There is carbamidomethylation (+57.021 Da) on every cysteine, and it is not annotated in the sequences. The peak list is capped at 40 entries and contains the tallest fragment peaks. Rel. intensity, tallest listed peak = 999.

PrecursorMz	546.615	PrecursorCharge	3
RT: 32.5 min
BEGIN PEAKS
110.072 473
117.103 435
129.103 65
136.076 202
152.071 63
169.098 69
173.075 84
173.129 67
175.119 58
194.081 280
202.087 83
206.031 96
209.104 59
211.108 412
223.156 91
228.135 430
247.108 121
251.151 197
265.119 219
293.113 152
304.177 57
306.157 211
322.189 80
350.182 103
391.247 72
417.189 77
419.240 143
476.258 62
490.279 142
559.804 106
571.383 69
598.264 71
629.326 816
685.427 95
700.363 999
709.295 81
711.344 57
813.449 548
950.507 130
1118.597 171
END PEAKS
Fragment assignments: {"y5": 629.33, "y6": 700.36, "y7": 813.45, "y8": 950.51, "y10": 1118.60, "y10^2": 559.80, "b2": 228.14, "b2-NH3": 211.11, "internal PA": 169.10, "internal AH": 209.10, "internal HL-CO": 223.16, "internal HL": 251.15, "internal YE-CO": 265.12, "internal YE": 293.11, "internal PAH": 306.16, "internal AHL": 322.19, "internal PAHL": 419.24, "internal PAHLA": 490.28, "imm. H": 110.07, "imm. Y": 136.08}
Sequences that fit:
* VQYEPAHLAPLRED | 90%
Monoisotopic mass: 1636.8209 Da
Explained intensity: 73%
Protein match: Zinc finger and BTB domain-containing protein 18 (ZBTB18, Q99592)
Position in protein: 307-320
Protein's organism: Homo sapiens
Observed mass: 1636.823 Da

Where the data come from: Sampled organism(s): Homo sapiens. Fragmentation by HCD.